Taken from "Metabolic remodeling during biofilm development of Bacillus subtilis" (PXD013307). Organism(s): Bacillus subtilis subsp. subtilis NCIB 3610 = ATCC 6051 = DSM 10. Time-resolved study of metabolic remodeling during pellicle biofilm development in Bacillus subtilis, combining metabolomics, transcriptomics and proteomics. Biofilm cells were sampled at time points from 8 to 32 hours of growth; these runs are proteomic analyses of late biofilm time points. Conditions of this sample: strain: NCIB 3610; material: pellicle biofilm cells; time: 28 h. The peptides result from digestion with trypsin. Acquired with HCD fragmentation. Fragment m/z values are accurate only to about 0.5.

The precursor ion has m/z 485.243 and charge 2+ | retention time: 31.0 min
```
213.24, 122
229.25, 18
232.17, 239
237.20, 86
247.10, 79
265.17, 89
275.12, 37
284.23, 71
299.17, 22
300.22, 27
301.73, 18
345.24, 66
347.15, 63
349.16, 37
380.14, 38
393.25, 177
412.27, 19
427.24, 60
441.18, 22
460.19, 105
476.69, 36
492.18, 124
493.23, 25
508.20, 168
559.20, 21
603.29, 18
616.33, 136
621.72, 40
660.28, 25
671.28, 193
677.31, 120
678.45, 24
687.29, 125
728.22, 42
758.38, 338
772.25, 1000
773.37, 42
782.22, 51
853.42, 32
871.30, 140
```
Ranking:
1) EYGQFLGR: 99%
Bonds covered: 4 of 7
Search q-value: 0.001
Protein: Trifunctional nucleotide phosphoesterase protein YfkN (yfkN, O34313)
Order not shown by the fragments: E1-Y2, G3-Q4, G7-R8
Fragment ions: 232.17 (y2+) | 265.17 (a2+) | 275.12 (b2-H2O+) | 345.24 (y3+) | 460.19 (b4-H2O+) | 492.18 (y4+) | 493.23 (y4+ M+1) | 603.29 (y5-NH3+) | 660.28 (y6-NH3+) | 677.31 (y6+) | 678.45 (y6+ M+1)